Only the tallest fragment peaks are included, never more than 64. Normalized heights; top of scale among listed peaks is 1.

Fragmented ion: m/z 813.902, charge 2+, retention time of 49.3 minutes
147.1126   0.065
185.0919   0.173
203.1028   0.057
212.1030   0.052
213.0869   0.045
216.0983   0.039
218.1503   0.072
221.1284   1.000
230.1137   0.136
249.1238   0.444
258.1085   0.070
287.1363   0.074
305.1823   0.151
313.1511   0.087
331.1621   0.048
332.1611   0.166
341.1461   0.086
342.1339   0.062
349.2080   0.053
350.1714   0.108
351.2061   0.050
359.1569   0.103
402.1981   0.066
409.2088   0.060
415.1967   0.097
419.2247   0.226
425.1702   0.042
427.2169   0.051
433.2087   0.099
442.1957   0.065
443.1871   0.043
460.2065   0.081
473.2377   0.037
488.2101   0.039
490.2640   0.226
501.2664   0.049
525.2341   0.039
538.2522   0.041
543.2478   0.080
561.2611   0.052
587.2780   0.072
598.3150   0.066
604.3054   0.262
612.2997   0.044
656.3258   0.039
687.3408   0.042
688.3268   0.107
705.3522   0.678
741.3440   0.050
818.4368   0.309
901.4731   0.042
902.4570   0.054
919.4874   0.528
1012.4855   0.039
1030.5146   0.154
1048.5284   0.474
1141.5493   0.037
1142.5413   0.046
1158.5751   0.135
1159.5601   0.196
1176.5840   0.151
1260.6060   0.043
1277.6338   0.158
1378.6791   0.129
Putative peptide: TFTTQETITNANSAK
ID confidence: 80%
Also possible: TFTTQETLTNANSAK (20%)
Fragment annotation, taking the likeliest candidate: 147.1126 is y1 | 218.1503 is y2 | 305.1823 is y3 | 419.2247 is y4 | 490.2640 is y5 | 604.3054 is y6 | 705.3522 is y7 | 818.4368 is y8 | 919.4874 is y9 | 1048.5284 is y10 | 1176.5840 is y11 | 1277.6338 is y12 | 1378.6791 is y13 | 249.1238 is b2 | 350.1714 is b3 | 402.1981 is y4-NH3 | 473.2377 is y5-NH3 | 587.2780 is y6-NH3 | 687.3408 is y7-H2O | 688.3268 is y7-NH3 | 901.4731 is y9-H2O | 902.4570 is y9-NH3 | 1030.5146 is y10-H2O | 1158.5751 is y11-H2O | 1159.5601 is y11-NH3 | 1260.6060 is y12-NH3 | 332.1611 is b3-H2O | 433.2087 is b4-H2O | 221.1284 is a2 | 185.0919 is int. TT-H2O | 203.1028 is int. TT | 212.1030 is int. TQ-H2O | 216.0983 is int. TN | 230.1137 is int. TQ | 258.1085 is int. QE | 287.1363 is int. TNA | 313.1511 is int. TTQ-H2O | 331.1621 is int. TTQ | 341.1461 is int. TQE-H2O | 359.1569 is int. TQE | 460.2065 is int. TTQE

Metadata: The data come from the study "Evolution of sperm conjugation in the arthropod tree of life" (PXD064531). The sample: organism: Cuerna striata; material: spermatostyles (pooled from several males); extract: SDS-PAGE gel slice, in-gel tryptic digest; fraction: gel slice 3. The proteins were cleaved with trypsin. Instrument of acquisition: Orbitrap Fusion Lumos.